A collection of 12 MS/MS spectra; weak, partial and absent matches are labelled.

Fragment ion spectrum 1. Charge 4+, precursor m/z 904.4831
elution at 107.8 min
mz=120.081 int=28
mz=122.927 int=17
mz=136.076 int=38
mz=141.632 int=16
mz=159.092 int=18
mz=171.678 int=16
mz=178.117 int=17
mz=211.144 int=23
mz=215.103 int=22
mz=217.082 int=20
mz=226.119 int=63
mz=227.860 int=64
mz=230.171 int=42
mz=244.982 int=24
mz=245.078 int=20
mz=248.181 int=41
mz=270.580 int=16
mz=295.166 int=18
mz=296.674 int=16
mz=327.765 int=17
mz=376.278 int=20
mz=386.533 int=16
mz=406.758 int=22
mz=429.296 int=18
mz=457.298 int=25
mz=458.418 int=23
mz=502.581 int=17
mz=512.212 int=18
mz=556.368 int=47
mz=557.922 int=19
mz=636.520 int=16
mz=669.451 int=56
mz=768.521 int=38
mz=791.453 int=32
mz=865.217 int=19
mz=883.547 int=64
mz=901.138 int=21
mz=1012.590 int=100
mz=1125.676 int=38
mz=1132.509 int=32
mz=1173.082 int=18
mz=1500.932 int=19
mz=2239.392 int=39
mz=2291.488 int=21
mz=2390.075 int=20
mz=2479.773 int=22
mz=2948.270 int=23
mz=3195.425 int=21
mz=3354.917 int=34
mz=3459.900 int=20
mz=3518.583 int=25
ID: (tmt)-NLVLVDELPSFAPIITSQVADLANEDTPQLY
Estimated confidence: very likely, 90%
Alternatives: none found
Monoisotopic mass: 3613.8970 Da | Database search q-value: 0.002
Fragment matches:
120.081,immonium F
136.076,immonium Y
230.171,intact tag
295.166,y_2
457.298,b_2
556.368,b_3
669.451,b_4
768.521,b_5
883.547,b_6
1012.590,b_7
1125.676,b_8

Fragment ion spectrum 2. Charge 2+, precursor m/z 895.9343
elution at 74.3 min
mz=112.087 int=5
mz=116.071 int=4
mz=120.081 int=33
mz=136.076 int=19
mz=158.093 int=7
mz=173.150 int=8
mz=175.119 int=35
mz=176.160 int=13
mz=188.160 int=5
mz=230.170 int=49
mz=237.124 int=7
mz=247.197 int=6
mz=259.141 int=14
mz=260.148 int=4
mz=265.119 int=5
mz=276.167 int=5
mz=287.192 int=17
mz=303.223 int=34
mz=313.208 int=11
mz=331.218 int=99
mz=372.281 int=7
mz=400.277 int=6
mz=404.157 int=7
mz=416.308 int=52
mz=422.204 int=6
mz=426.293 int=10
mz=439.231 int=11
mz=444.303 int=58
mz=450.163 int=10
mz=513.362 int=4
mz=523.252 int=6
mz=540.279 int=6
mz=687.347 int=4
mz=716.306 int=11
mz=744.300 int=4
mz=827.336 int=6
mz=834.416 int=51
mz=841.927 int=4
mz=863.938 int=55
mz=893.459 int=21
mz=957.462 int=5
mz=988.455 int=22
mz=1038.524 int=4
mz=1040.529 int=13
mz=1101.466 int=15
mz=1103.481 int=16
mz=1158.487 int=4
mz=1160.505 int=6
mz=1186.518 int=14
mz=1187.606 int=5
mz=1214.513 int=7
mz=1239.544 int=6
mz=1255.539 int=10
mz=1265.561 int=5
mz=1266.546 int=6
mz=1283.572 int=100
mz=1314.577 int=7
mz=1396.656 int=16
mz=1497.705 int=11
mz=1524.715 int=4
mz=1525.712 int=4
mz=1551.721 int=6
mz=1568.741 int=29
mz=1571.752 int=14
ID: (tmt)-TIPM(ox)DGD(-h2o)FFTYTR
Estimated confidence: very likely, 85%
Alternatives: none found
Monoisotopic mass: 1789.8548 Da | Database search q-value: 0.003
Fragment matches:
112.087,immonium R-NH3
120.081,immonium F
136.076,immonium Y
158.093,y_1-NH3
175.119,y_1
230.170,intact tag
237.124,int TY-CO
259.141,y_2-NH3
265.119,int TY
276.167,y_2
303.223,a_1
331.218,b_1
416.308,a_2
422.204,y_3-NH3
426.293,b_2-H2O
439.231,y_3
444.303,b_2
513.362,a_3
523.252,y_4-NH3
540.279,y_4
687.347,y_5
834.416,y_6
863.938,precursor-CH4SO^2
893.459,b_7-CH4SO
957.462,b_7
988.455,y_8
1040.529,b_8-CH4SO
1103.481,y_9
1186.518,y_10-CH4SO
1283.572,y_11-CH4SO
1396.656,y_12-CH4SO
1497.705,b_11-H2O

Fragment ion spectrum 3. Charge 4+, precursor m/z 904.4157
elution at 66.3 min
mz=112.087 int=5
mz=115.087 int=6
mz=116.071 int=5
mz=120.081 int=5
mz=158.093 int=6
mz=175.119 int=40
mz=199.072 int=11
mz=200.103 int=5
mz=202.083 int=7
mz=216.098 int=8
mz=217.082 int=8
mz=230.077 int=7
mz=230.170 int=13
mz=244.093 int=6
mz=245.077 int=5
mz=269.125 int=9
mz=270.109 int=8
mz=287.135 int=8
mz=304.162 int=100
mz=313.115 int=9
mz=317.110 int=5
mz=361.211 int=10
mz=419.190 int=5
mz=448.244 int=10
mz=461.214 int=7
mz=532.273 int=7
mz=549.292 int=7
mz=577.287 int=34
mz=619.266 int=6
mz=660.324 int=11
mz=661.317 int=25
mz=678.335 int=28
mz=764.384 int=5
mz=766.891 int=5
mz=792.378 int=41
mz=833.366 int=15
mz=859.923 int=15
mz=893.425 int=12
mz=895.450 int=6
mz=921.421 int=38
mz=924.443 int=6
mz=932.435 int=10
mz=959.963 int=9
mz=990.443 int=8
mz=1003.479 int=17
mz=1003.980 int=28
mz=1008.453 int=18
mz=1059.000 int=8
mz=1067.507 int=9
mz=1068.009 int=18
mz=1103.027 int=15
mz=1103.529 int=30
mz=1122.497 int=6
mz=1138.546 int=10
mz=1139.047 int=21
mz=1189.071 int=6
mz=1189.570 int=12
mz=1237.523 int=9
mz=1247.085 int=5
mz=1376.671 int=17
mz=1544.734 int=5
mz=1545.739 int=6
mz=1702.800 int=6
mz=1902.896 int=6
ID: (tmt)-MSETNESNDTAAQSAEGERPSFLVGDEIDER picked at isotope +1
Estimated confidence: near certain, 99%
Alternatives: none found
Monoisotopic mass: 3612.6325 Da | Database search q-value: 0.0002
Fragment matches:
112.087,immonium R-NH3
120.081,immonium F
158.093,y_1-NH3
175.119,y_1
199.072,int SE-H2O
200.103,int AQ
202.083,int SN
216.098,int TN
217.082,int SE
230.077,int ND
230.170,intact tag
244.093,int NE
245.077,int DE
287.135,y_2-NH3
304.162,y_2
317.110,int SND
361.211,b_1
419.190,y_3
448.244,b_2
532.273,y_4
549.292,a_3
577.287,b_3
660.324,b_4-H2O
661.317,y_5
678.335,b_4
764.384,a_5
766.891,y_13^2
792.378,b_5
833.366,y_7
859.923,y_15^2
893.425,a_6
921.421,b_6
924.443,y_16^2
932.435,y_8
959.963,y_17^2
990.443,b_7-H2O
1003.479,y_18^2
1003.980,y_18^2 13C
1008.453,b_7
1059.000,y_19-NH3^2
1067.507,y_19^2
1068.009,y_19^2 13C
1103.027,y_20^2
1103.529,y_20^2 13C
1122.497,b_8
1138.546,y_21^2
1139.047,y_21^2 13C
1189.071,y_22^2
1189.570,y_22^2 13C
1237.523,b_9
1376.671,y_12

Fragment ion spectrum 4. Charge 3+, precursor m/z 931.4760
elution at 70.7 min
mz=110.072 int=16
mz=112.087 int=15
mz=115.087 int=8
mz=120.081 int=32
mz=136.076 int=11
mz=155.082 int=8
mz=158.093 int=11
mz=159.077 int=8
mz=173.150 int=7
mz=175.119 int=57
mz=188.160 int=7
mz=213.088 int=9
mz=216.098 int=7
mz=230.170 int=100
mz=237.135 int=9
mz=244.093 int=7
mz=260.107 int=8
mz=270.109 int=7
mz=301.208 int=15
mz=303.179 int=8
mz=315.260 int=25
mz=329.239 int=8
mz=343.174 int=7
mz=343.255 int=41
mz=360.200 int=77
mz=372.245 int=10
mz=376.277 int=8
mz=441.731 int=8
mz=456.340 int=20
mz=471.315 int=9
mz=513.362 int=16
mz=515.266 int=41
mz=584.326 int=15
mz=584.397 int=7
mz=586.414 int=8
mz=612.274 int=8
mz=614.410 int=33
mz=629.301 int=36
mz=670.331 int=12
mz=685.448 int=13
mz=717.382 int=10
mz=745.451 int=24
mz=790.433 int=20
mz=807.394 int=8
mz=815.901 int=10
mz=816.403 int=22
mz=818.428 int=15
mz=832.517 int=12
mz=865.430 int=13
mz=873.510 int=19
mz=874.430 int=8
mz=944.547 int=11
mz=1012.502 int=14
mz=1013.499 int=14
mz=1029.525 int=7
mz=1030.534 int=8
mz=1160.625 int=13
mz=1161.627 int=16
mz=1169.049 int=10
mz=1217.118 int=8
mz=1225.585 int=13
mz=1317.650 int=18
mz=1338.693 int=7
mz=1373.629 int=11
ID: (tmt)-LLGTMQATDQLSASDFPRPGDANR picked at isotope +2
Estimated confidence: near certain, 99%
Alternatives: none found
Monoisotopic mass: 2789.3969 Da | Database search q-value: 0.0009
Fragment matches:
112.087,immonium R-NH3
120.081,immonium F
155.082,int PG
158.093,y_1-NH3
159.077,int GT
175.119,y_1
216.098,int DQ-CO
230.170,intact tag
244.093,int DQ
260.107,int MQ
270.109,int PGD
315.260,a_1
343.174,y_3-NH3
343.255,b_1
360.200,y_3
441.731,y_8^2
456.340,b_2
513.362,b_3
515.266,y_9^2
586.414,a_4
612.274,y_6-NH3
614.410,b_4
629.301,y_6
745.451,b_5
807.394,y_15-NH3^2
815.901,y_15^2
816.403,y_15^2 13C
865.430,y_8-NH3
873.510,b_6
944.547,b_7
1012.502,y_9-NH3
1013.499,y_9-NH3 13C
1029.525,y_9
1030.534,y_9 13C
1160.625,b_9
1161.627,b_9 13C

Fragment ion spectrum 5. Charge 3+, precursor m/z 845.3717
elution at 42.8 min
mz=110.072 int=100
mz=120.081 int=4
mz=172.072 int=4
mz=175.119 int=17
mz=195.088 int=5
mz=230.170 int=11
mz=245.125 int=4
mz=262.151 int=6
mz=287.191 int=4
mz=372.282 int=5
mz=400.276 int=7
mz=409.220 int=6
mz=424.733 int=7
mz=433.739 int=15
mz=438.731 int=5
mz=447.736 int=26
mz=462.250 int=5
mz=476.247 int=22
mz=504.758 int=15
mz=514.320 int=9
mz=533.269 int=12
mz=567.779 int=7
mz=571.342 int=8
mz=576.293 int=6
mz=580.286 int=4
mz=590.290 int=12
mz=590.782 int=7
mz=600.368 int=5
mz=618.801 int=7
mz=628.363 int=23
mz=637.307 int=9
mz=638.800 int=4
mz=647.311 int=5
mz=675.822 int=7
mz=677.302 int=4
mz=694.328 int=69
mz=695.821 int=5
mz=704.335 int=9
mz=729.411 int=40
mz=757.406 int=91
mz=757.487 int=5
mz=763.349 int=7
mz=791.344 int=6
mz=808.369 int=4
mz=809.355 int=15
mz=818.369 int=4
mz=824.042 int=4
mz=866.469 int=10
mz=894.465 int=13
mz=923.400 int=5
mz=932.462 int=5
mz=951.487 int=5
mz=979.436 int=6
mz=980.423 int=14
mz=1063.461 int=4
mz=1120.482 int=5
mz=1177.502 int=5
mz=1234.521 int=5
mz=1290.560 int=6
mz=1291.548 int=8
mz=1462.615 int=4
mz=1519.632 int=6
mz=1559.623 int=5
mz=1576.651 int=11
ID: (tmt)-GLNGGEHGGGNGGGGM(ox)GNN(deam)GGGNFSR
Estimated confidence: near certain, 98%
Alternatives: none found
Monoisotopic mass: 2533.0952 Da | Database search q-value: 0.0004
Fragment matches:
110.072,immonium H
120.081,immonium F
172.072,int NG
175.119,y_1
195.088,int HG
230.170,intact tag
245.125,y_2-NH3
262.151,y_2
287.191,b_1
372.282,a_2
400.276,b_2
409.220,y_3
438.731,b_7-H2O^2
447.736,b_7^2
476.247,b_8^2
504.758,b_9^2
514.320,b_3
533.269,b_10^2
571.342,b_4
580.286,y_5
590.290,b_11^2
600.368,a_5
618.801,b_12^2
628.363,b_5
637.307,y_6
638.800,b_13-NH3^2
647.311,b_13^2
675.822,b_14^2
677.302,y_7-NH3
694.328,y_7
695.821,b_15-NH3^2
704.335,b_15^2
729.411,a_6
757.406,b_6
791.344,y_8-H2O
809.355,y_8
824.042,precursor-CH4SO^3
866.469,a_7
894.465,b_7
923.400,y_9
951.487,b_8
980.423,y_10
1063.461,b_23^2
1120.482,y_12-CH4SO
1177.502,y_13-CH4SO
1234.521,y_14-CH4SO
1291.548,y_15-CH4SO
1462.615,y_17-CH4SO
1519.632,y_18-CH4SO
1576.651,y_19-CH4SO

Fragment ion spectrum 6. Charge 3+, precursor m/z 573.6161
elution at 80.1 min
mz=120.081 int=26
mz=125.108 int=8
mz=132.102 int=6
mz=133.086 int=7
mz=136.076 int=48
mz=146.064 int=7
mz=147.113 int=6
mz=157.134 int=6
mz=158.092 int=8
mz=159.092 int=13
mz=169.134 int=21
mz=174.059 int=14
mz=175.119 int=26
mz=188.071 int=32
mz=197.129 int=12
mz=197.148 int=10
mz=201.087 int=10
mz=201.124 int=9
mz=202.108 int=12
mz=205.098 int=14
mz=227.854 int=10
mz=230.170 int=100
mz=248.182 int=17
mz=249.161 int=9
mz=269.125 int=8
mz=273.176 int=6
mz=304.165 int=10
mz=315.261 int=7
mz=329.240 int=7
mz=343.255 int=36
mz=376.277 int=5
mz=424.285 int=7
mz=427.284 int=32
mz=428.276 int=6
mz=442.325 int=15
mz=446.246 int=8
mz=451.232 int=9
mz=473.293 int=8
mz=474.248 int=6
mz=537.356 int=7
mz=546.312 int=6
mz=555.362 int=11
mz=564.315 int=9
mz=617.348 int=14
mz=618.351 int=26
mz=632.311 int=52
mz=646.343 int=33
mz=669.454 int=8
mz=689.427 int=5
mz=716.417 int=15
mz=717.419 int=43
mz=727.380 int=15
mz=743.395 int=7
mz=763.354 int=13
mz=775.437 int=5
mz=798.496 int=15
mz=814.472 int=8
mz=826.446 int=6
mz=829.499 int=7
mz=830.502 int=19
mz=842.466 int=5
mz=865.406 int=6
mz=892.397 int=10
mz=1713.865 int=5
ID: (tmt)-SEADMEVYLFER picked at isotope +1
Estimated confidence: near certain, 99%
Alternatives: none found
Monoisotopic mass: 1716.8232 Da | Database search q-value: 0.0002
Fragment matches:
120.081,immonium F
136.076,immonium Y
158.092,y_1-NH3
175.119,y_1
230.170,intact tag
304.165,y_2
446.246,b_2
451.232,y_3
546.312,y_4-H2O
564.315,y_4
632.311,b_4
727.380,y_5
763.354,b_5
826.446,y_6
892.397,b_6

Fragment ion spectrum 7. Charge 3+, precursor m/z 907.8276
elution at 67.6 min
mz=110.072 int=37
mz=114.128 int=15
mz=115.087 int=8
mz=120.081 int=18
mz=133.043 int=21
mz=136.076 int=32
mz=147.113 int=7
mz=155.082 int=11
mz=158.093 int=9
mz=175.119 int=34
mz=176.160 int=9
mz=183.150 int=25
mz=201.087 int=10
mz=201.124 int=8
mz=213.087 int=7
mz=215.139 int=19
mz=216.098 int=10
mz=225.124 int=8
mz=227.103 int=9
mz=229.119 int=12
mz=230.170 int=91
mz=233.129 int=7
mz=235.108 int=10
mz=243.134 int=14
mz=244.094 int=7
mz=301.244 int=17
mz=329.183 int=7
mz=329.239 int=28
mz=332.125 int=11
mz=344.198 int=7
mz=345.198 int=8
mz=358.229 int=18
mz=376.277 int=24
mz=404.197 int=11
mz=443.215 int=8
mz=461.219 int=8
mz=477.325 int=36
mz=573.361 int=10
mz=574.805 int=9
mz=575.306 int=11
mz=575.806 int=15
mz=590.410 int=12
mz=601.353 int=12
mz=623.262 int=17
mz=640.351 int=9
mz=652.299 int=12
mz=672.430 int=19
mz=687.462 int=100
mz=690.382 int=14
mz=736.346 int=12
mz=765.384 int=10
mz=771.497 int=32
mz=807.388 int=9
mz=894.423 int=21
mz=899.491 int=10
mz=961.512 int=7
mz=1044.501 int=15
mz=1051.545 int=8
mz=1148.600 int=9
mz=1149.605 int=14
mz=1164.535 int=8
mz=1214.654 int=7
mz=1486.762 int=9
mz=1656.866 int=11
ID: ELEAVVPEHC(cam)VIATNTSAIPITK(tmt)
Estimated confidence: very likely, 90%
Alternatives: none found
Monoisotopic mass: 2720.4622 Da | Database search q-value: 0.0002
Fragment matches:
110.072,immonium H
133.043,immonium C(cam)
215.139,a_2
225.124,b_2-H2O
230.170,intact tag
243.134,b_2
376.277,y_1
443.215,b_4
477.325,y_2
590.410,y_3
623.262,int PEHC(cam)V
687.462,y_4
736.346,int PEHC(cam)VI
1164.535,b_10

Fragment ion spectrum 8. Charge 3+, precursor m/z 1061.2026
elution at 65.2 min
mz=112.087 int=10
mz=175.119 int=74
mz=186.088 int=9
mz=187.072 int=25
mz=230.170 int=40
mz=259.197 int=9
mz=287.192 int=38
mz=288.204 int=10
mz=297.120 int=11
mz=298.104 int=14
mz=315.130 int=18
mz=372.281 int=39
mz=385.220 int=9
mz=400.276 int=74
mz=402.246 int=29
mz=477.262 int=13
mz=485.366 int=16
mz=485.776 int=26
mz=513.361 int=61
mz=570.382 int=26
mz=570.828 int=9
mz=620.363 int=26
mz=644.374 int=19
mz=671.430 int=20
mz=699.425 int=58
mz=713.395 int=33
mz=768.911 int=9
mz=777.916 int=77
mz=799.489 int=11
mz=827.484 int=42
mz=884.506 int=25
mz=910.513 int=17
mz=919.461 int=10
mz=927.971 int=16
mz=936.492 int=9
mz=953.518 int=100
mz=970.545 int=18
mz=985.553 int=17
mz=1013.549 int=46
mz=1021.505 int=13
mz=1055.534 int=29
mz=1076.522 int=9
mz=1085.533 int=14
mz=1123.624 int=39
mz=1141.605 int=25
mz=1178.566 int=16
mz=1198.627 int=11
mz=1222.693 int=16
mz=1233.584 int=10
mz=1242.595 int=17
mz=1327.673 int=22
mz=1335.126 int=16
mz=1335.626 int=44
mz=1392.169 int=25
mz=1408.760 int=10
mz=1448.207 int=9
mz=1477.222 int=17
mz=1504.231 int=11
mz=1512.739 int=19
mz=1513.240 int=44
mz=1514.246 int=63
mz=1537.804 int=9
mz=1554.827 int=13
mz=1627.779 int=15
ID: (tmt)-GLIGEQGEQGEQGDEGEVGIP(ox)GRLENLR
Estimated confidence: likely, 70%
Alternatives: none found
Fragment matches:
112.087,immonium R-NH3
175.119,y_1
186.088,int QG
187.072,int GE
230.170,intact tag
259.197,a_1
287.192,b_1
288.204,y_2
297.120,int GEQ-H2O
315.130,int GEQ
372.281,a_2
385.220,y_3-NH3
400.276,b_2
402.246,y_3
477.262,y_8-NH3^2
485.366,a_3
485.776,y_8^2
513.361,b_3
570.382,b_4
570.828,y_10^2
620.363,y_11^2
644.374,y_5
671.430,a_5
699.425,b_5
713.395,y_13^2
768.911,y_14-H2O^2
777.916,y_14^2
799.489,a_6
827.484,b_6
884.506,b_7
919.461,y_17-NH3^2
927.971,y_17^2
953.518,y_8-NH3
970.545,y_8
985.553,a_8
1013.549,b_8
1055.534,precursor-NH3^3
1076.522,y_20-NH3^2
1123.624,y_10-NH3
1141.605,b_9
1198.627,b_10
1222.693,y_11-NH3
1233.584,y_23-NH3^2
1327.673,b_11
1335.126,y_25^2
1335.626,y_25^2 13C
1408.760,y_13-NH3
1448.207,y_27^2
1512.739,b_13
1537.804,y_14-NH3
1554.827,y_14
1627.779,b_14

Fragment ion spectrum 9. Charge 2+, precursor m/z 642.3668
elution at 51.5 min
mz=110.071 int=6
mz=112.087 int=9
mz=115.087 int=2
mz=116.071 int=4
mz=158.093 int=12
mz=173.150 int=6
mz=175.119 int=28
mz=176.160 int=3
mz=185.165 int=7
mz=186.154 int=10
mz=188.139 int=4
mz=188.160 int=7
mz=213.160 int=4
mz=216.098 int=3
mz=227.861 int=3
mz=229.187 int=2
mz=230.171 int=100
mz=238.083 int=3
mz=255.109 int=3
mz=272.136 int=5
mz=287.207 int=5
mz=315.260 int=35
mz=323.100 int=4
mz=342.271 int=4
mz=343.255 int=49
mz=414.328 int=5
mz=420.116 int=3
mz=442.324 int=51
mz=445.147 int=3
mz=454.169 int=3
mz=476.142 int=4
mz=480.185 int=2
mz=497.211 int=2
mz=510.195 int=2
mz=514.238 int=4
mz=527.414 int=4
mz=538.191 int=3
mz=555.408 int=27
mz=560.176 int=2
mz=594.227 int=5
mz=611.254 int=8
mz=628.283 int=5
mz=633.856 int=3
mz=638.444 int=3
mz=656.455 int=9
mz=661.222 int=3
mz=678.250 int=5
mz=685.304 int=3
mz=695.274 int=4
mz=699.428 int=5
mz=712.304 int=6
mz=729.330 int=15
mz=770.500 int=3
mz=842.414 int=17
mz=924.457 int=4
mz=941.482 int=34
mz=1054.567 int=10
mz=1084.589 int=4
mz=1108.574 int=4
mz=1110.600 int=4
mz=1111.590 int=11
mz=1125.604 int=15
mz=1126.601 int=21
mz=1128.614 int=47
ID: (tmt)-IVITND(-h2o)QNR
Estimated confidence: very likely, 90%
Alternatives: none found
Monoisotopic mass: 1282.7196 Da | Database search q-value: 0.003
Fragment matches:
112.087,immonium R-NH3
158.093,y_1-NH3
175.119,y_1
185.165,int VI-CO
213.160,int VI
216.098,int TN
230.171,intact tag
272.136,y_2-NH3
315.260,a_1
343.255,b_1
414.328,a_2
442.324,b_2
454.169,int ND(-h2o)QN
497.211,y_4-NH3
514.238,y_4
527.414,a_3
555.408,b_3
611.254,y_5-NH3
628.283,y_5
633.856,precursor-NH3^2
638.444,b_4-H2O
656.455,b_4
712.304,y_6-NH3
729.330,y_6
770.500,b_5
842.414,y_7
924.457,y_8-NH3
941.482,y_8

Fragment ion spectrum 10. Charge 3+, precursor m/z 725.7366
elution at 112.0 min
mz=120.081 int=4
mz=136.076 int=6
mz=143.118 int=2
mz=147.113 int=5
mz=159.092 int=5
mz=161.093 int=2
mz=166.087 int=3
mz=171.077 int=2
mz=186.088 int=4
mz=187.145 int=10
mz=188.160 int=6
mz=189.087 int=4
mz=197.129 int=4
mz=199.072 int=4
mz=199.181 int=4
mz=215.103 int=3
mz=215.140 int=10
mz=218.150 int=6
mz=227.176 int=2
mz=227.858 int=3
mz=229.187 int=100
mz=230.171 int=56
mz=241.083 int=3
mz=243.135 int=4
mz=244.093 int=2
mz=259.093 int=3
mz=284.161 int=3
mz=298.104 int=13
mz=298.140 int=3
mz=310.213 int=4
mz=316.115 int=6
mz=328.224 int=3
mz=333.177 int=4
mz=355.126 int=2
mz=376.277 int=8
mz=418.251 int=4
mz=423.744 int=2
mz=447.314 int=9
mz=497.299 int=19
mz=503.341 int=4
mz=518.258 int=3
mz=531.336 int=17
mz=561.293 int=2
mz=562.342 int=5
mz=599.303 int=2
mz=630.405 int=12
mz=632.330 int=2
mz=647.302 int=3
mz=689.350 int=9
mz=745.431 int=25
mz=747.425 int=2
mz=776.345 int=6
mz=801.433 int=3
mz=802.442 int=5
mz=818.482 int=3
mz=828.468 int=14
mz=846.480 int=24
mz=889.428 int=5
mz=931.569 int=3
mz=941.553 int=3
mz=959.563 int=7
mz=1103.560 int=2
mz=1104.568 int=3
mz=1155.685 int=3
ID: TSIVDTIITIIEENADAK(tmt)
Estimated confidence: very likely, 85%
Alternatives: none found
Monoisotopic mass: 2174.1885 Da | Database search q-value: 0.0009
Fragment matches:
161.093,a_2
171.077,b_2-H2O
189.087,b_2
230.171,intact tag
284.161,b_3-H2O
376.277,y_1
447.314,y_2
562.342,y_3
599.303,b_6-H2O
747.425,y_5

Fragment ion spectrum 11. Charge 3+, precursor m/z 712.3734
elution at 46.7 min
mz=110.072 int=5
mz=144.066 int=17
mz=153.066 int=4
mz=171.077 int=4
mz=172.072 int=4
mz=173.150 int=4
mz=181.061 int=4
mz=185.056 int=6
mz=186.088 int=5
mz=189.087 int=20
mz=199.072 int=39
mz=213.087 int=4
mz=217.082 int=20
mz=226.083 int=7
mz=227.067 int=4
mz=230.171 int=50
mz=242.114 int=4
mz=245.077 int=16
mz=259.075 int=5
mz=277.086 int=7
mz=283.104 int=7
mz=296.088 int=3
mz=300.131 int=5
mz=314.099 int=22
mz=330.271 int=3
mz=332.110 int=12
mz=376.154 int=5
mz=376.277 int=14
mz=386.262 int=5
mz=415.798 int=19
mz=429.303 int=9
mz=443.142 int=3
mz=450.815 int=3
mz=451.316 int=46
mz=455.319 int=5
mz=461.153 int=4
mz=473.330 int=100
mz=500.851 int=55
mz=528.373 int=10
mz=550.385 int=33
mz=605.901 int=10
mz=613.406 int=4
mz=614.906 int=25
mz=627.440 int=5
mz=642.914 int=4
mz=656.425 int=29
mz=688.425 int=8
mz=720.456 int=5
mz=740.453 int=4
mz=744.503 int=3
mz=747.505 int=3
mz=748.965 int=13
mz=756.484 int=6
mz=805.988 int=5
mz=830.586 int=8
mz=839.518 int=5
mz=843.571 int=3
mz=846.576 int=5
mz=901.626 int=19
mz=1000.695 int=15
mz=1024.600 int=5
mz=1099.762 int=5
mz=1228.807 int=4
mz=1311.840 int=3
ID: DTDENGQM(ox)EVVAK(tmt)PK(tmt)
Estimated confidence: near certain, 99%
Alternatives: none found
Monoisotopic mass: 2134.0982 Da | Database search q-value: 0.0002
Fragment matches:
172.072,int NG
186.088,int GQ
189.087,a_2
199.072,b_2-H2O
217.082,b_2
227.067,int DE-H2O
230.171,intact tag
245.077,int DE
259.075,int M(ox)E-H2O
277.086,int M(ox)E
300.131,int NGQ
314.099,b_3-H2O
332.110,b_3
376.154,int M(ox)EV
376.277,y_1
415.798,y_3^2
429.303,int AK(tmt)
443.142,b_4-H2O
451.316,y_4^2
455.319,y_2-H2O
461.153,b_4
473.330,y_2
500.851,y_5^2
528.373,int VAK(tmt)
550.385,y_6^2
605.901,y_7-H2O^2
614.906,y_7^2
627.440,int VVAK(tmt)
656.425,y_8-CH4SO^2
688.425,y_8^2
830.586,y_3
901.626,y_4
1000.695,y_5
1099.762,y_6
1228.807,y_7
1311.840,y_8-CH4SO

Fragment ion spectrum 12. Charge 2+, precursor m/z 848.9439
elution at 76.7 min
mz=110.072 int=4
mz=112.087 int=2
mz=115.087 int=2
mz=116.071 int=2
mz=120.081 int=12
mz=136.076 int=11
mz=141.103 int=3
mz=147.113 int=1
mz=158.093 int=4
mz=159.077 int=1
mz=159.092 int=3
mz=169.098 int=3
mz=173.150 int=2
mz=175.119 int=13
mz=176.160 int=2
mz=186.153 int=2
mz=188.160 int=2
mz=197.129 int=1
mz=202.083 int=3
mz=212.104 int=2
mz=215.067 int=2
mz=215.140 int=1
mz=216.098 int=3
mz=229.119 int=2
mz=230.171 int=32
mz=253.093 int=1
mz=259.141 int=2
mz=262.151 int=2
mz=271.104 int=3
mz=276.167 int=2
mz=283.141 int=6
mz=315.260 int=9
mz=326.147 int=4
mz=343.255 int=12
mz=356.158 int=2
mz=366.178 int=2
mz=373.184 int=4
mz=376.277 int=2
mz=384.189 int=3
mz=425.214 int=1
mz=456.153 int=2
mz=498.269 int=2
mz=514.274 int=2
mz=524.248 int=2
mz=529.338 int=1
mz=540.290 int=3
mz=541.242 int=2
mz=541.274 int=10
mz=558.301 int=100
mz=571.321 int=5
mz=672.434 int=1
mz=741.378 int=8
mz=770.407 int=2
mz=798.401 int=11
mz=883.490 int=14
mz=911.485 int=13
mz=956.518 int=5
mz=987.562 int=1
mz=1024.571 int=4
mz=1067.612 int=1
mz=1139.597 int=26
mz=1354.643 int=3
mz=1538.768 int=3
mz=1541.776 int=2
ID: (tmt)-LWD(-h2o)DGIIDPANTR
Estimated confidence: toss-up, 45%
Alternatives: (tmt)-LWDD(-h2o)GIIDPANTR, toss-up, 40%
The peaks do not settle the modification site.
Fragment matches for the leading candidate:
112.087,immonium R-NH3
141.103,int PA-CO
158.093,y_1-NH3
159.092,immonium W
169.098,int PA
175.119,y_1
216.098,int NT
229.119,int ID
230.171,intact tag
259.141,y_2-NH3
276.167,y_2
283.141,int PAN
315.260,a_1
343.255,b_1
373.184,y_3-NH3
384.189,int PANT
456.153,int WD(-h2o)DG
529.338,b_2
540.290,y_5-H2O
541.274,y_5-NH3
558.301,y_5
741.378,b_4
770.407,a_5
798.401,b_5
883.490,a_6
911.485,b_6
956.518,y_9
1024.571,b_7
1139.597,b_8
1354.643,y_12

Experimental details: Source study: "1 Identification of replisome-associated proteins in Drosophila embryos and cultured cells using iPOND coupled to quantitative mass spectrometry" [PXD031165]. The specimen is from Drosophila melanogaster. Recorded for this sample: extract: iPOND streptavidin pull-down of EdU-labelled nascent chromatin; multiplexed conditions: EdU pulse and thymidine chase replicates. The peptides result from digestion with trypsin. Precursors were fragmented using HCD.